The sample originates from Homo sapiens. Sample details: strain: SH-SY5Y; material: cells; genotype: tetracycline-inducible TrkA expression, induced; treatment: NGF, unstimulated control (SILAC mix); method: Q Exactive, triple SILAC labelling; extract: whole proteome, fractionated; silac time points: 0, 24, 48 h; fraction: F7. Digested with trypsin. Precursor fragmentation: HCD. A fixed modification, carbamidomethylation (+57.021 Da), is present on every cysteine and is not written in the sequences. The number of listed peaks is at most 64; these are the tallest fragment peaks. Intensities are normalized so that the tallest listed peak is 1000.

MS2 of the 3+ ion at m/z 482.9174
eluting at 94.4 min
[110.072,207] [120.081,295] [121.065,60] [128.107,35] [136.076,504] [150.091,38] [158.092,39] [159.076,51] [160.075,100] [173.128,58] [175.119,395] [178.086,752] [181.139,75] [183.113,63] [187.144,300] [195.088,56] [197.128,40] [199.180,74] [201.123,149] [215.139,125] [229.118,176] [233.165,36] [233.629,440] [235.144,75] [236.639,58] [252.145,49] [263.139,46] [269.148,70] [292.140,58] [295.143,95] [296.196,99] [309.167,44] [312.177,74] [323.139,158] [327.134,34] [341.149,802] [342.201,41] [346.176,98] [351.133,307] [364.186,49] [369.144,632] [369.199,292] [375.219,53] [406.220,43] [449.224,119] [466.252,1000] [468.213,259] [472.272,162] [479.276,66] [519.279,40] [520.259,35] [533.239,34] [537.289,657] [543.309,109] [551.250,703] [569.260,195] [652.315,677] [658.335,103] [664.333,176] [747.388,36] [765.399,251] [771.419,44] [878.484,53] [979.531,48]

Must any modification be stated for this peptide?
The answer is yes: acetylation on the N-terminus.

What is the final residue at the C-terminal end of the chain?
Arginine, R.

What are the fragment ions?
ion	m/z
y4	466.252
a2	341.149
a1	178.086
b4-18	551.250
y6	652.315
y5	537.289
b2	369.144
immonium Y	136.076
y4^2+	233.629
y1	175.119
b2-18	351.133
internal TI-28	187.144
y3	369.199
b3	468.213
y7	765.399
immonium H	110.072
b4	569.260
internal ID	229.118
b5-18	664.333
internal VT	201.123
internal TI	215.139
y4-17	449.224
internal YVT-18	346.176
internal YV-28	235.144
y2	312.177
y5^2+	269.148
internal VT-18	183.113
internal VT-28	173.128
internal PGH	292.140
internal GH	195.088
y8	878.484
internal YVT	364.186
y9	979.531
internal YV	263.139
internal IID	342.201
internal TI-18	197.128
y1-17	158.092
y7-18	747.388
y5-17	520.259

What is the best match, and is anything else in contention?
[+42.0106]-YYVTIIDAPGHR
Confidence: 99%

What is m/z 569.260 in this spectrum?
The ion b4 gives the peak at m/z 569.260; it corresponds to the first 4 residues (YYVT), charge 1+.